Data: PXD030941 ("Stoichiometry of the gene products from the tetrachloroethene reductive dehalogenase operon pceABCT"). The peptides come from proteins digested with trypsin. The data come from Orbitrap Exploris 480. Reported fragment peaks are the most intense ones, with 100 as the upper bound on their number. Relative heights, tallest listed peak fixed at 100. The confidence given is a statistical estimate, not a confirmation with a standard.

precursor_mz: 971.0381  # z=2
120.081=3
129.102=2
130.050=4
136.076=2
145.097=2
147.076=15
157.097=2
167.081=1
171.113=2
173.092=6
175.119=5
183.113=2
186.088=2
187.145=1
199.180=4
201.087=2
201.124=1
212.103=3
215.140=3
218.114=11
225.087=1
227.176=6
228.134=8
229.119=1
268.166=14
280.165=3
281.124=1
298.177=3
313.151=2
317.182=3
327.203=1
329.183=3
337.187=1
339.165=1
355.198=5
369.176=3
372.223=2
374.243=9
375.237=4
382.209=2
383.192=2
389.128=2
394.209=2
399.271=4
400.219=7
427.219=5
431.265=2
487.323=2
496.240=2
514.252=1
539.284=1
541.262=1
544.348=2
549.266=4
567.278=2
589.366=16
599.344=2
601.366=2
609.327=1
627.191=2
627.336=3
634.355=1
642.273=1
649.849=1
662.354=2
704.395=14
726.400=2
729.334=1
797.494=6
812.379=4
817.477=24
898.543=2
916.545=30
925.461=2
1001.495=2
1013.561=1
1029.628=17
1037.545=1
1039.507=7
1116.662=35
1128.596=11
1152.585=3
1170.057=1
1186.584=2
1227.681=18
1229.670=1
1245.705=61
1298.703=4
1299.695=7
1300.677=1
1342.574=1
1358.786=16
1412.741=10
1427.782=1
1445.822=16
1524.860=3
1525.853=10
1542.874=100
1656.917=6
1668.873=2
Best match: IIFLGGPVTDDVANLVVAQ
Probability correct: 99%
PTMs: none | Calculated mass: 1940.0619 Da | Explained intensity: 15% | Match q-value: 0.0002 | Stretches of unproven order: P7-V8, V12-A13, L15-V16
Interpreted peaks: {"120.081": "imm. F", "130.050": "y1-NH3", "147.076": "y1", "199.180": "a2", "201.087": "y2-NH3", "218.114": "y2", "227.176": "b2", "317.182": "y3", "374.243": "b3", "487.323": "b4", "544.348": "b5", "601.366": "b6", "797.494": "b8", "898.543": "b9", "1013.561": "b10", "1128.596": "b11", "1298.703": "b13", "1412.741": "b14"}